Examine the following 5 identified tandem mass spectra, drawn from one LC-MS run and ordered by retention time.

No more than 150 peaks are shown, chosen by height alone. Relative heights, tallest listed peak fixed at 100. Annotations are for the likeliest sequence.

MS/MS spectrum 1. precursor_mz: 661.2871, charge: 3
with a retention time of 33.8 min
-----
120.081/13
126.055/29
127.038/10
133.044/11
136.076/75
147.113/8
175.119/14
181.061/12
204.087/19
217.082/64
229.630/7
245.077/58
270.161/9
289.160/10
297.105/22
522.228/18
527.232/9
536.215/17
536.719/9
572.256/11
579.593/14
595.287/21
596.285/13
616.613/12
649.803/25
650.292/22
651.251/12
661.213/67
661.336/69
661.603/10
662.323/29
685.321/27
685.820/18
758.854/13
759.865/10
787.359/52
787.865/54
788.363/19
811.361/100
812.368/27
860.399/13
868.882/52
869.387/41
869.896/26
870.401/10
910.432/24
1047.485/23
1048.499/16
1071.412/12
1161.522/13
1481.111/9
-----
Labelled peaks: 175.119: y1 +R | 595.287: y5 | 811.361: y7 +SE | 910.432: y8 +V | 1047.485: y9 +H | 1161.522: y10 +N | 649.803: y11++ +H | 685.321: y12++ +A | 758.854: y13++ +F | 787.359: y14++ +G | 868.882: y15++ +Y | 245.077: b2 +DE | 1071.412: b9 | 536.215: b9++ | 572.256: y10-H2O++ | 217.082: a2 | 120.081: immonium F | 136.076: immonium Y | 536.719: b9++ 13C | 685.820: y12++ 13C | 787.865: y14++ 13C | 788.363: y14++ 13C2 | 812.368: y7 13C | 869.387: y15++ 13C | 869.896: y15++ 13C2 | 870.401: y15++ 13C3
Rank 1: DEYGFAHNHVSEGAYER with an M+1 precursor
Estimated probability: 99%
Close rivals: nothing close

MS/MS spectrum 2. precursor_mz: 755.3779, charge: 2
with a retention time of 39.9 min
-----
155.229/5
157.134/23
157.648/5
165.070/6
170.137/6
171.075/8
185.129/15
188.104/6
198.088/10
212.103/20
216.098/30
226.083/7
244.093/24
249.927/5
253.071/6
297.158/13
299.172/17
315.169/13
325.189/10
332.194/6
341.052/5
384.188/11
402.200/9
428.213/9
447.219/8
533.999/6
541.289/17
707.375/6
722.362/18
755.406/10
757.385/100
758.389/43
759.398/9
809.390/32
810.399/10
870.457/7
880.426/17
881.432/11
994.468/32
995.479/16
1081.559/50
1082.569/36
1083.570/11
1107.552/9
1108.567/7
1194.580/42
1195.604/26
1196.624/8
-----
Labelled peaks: 722.362: y8 | 809.390: y9 +S | 880.426: y10 +A | 994.468: y11 +N | 1107.552: y12 +L | 1194.580: y13 +S | 216.098: b2 +NT | 315.169: b3 +V | 402.200: b4 +S | 198.088: b2-H2O | 297.158: b3-H2O | 384.188: b4-H2O | 188.104: a2 | 299.172: internal LNA | 810.399: y9 13C | 881.432: y10 13C | 995.479: y11 13C
Rank 1: NTVSLNASGSGGAFAR with an M+1 precursor
Estimated probability: 90%
Close rivals: nothing close

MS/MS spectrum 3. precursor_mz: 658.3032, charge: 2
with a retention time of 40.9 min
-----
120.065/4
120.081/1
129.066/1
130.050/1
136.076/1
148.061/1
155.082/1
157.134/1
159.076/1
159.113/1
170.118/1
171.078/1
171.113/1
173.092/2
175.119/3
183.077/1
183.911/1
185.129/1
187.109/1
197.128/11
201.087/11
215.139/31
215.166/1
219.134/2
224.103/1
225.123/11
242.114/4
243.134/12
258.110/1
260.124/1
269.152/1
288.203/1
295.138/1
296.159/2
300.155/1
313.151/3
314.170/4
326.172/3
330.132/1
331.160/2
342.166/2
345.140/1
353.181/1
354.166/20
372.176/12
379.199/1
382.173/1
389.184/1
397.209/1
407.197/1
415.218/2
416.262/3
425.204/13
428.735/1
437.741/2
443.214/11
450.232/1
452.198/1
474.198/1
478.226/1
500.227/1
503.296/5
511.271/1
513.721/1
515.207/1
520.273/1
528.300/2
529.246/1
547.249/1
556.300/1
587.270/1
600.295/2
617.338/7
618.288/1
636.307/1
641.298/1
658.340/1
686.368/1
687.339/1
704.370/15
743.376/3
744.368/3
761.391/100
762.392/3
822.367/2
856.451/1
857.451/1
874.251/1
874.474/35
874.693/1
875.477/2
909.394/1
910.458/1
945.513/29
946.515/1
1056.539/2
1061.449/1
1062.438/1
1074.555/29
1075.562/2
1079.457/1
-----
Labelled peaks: 120.065: y1 +T | 219.134: y2 +V | 159.076: b2 +AS | 260.124: b3 +T | 331.160: b4 +A | 478.226: b5 +F | 636.307: b7 +SA | 822.367: b9 +AD | 909.394: b10 +S | 242.114: b3-H2O | 313.151: b4-H2O | 547.249: b6-H2O | 618.288: b7-H2O | 1079.457: b12-H2O | 450.232: a5 | 120.081: immonium F
Rank 1: ASTAFSAADSTSVT
Estimated probability: 85%
Close rivals: something else - 15%

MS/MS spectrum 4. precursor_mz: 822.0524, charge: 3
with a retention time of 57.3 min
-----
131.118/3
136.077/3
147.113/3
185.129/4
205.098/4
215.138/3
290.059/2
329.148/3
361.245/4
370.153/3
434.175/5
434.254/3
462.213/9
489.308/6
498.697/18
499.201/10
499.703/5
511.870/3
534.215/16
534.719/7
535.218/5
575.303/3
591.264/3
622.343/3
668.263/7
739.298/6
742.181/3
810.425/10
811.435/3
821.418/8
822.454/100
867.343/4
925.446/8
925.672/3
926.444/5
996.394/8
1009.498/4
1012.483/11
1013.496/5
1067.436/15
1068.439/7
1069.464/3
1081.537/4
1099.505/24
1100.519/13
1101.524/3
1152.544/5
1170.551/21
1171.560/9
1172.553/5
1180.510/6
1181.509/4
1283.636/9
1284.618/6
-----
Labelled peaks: 147.113: y1 +K | 434.254: y4 +SSI | 622.343: y6 +ST | 810.425: y8 +ST | 925.446: y9 +D | 1012.483: y10 +S | 1099.505: y11 +S | 1170.551: y12 +A | 1283.636: y13 +L | 668.263: b5 | 739.298: b6 +A | 867.343: b7 +Q | 996.394: b8 +E | 1067.436: b9 +A | 1180.510: b10 +L | 1152.544: y12-H2O | 185.129: internal AL | 329.148: internal AQE | 136.077: immonium Y | 811.435: y8 13C | 926.444: y9 13C | 1068.439: b9 13C | 1171.560: y12 13C | 1181.509: b10 13C
Rank 1: LC(+57.02)C(+57.02)YAAQEALLASSDSTSTSSIK with an M+1 precursor
Estimated probability: 99%
Close rivals: nothing close

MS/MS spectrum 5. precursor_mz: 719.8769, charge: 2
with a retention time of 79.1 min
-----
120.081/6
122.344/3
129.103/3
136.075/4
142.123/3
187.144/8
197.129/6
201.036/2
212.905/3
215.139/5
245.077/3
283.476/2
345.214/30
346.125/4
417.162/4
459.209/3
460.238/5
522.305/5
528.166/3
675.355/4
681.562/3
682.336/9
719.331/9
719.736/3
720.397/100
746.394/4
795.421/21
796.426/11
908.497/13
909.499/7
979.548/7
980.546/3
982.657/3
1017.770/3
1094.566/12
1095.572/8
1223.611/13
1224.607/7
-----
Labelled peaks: 522.305: y4 | 682.336: y5 +C(+57.02) | 795.421: y6 +L | 908.497: y7 +I | 979.548: y8 +A | 1094.566: y9 +D | 1223.611: y10 +E | 215.139: b2 +LT | 459.209: b4 +ED | 197.129: b2-H2O | 187.144: a2 | 245.077: internal ED | 346.125: internal TED | 417.162: internal TEDA | 120.081: immonium F | 796.426: y6 13C | 909.499: y7 13C | 980.546: y8 13C | 1095.572: y9 13C | 1224.607: y10 13C
Rank 1: LTEDAILC(+57.02)SFLR with an M+1 precursor
Estimated probability: 99%
Close rivals: nothing close

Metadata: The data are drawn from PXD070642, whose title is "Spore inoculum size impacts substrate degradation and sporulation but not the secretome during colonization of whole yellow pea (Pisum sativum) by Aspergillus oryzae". Organisms in this study: Lathyrus oleraceus and Aspergillus oryzae RIB40. Aqueous extracts of colonized peas; SDC lysis, TCEP/CAA reduction-alkylation, Lys-C/trypsin digestion, C18 cleanup; nanoLC C18 85 min gradient, Orbitrap Exploris 480 DDA HCD, technical triplicates. Experimental condition: material: aqueous extract of colonized pea; time: 7 days; medium: whole yellow pea (solid-state fermentation). The enzyme used for digestion was trypsin. Acquisition instrument: Orbitrap Exploris 480.